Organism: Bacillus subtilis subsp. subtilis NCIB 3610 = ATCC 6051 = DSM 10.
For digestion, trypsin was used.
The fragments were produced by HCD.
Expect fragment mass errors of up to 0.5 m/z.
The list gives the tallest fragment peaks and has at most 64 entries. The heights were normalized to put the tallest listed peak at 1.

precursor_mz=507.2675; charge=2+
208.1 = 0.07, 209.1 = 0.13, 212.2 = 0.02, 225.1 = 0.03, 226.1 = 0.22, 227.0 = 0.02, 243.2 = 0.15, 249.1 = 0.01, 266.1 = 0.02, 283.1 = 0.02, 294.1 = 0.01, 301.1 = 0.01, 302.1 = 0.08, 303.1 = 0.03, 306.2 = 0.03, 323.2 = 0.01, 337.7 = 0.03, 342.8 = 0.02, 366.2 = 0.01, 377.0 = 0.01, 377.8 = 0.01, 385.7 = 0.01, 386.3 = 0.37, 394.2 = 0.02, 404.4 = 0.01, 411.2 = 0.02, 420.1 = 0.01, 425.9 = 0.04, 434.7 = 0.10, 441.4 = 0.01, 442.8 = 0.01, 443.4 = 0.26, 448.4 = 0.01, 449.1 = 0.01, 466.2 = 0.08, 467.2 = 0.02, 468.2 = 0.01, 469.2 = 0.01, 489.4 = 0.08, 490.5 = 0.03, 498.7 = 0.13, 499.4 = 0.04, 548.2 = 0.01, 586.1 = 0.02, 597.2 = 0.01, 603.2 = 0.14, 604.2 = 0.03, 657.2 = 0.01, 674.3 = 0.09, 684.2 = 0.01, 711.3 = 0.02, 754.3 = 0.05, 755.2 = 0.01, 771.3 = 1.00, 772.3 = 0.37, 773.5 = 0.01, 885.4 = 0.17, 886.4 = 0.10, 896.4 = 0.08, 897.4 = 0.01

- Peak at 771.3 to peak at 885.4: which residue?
  A difference of 114.1 is observed; it matches asparagine (N), residue mass 114.0.

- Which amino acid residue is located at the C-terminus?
  Arginine, written R.

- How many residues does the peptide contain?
  8 residues long.

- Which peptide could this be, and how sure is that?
  KNPAHYQR 0.99

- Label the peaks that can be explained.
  [(771.3, "y6"), (772.3, "y6 13C"), (386.3, "y6++"), (443.4, "y7++"), (226.1, "b2-NH3"), (885.4, "y7"), (243.2, "b2"), (603.2, "y4"), (886.4, "y7 13C"), (674.3, "y5"), (302.1, "y4++"), (466.2, "y3"), (754.3, "y6-NH3"), (225.1, "b2-H2O"), (604.2, "y4 13C"), (337.7, "y5++"), (303.1, "y2"), (711.3, "b6"), (467.2, "y3 13C"), (755.2, "y6-NH3 13C")]

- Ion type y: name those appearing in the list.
  y2, y3, y4, y5, y6 and y7.

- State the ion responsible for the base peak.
  That peak, m/z 771.3, is y6: the last 6 residues (PAHYQR), charge 1+.

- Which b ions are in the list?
  b2 and b6.